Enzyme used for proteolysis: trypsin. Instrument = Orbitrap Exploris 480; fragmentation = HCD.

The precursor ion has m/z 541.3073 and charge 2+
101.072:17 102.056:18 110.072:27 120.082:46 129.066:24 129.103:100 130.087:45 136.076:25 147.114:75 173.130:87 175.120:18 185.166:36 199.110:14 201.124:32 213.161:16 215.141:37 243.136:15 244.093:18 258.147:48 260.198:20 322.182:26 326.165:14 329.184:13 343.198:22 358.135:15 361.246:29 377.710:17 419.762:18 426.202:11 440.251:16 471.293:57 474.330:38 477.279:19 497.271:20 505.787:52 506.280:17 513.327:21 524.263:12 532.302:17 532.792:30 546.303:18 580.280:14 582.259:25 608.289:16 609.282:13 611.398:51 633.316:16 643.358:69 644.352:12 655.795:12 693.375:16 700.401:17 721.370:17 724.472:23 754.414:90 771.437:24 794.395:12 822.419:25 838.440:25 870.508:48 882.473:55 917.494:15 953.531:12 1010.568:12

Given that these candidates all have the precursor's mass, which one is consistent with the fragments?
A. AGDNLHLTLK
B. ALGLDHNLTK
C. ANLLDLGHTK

A (AGDNLHLTLK). b and y ion matches: 16 for A, 5 for B and 3 for C.

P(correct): 99%
Annotation: 101.07 = a2, 110.07 = Imm-H, 129.07 = b2, 129.10 = y1-H2O, 130.09 = y1-NH3, 147.11 = y1, 244.09 = b3, 260.20 = y2, 358.14 = b4, 361.25 = y3, 419.76 = y7^2+, 474.33 = y4, 477.28 = y8^2+, 497.27 = y9-NH3^2+, 505.79 = y9^2+, 532.30 = prec-H2O^2+, 532.79 = prec-NH3^2+, 608.29 = b6, 611.40 = y5, 693.38 = a7, 721.37 = b7, 724.47 = y6, 822.42 = b8, 917.49 = b9-H2O, 1010.57 = y9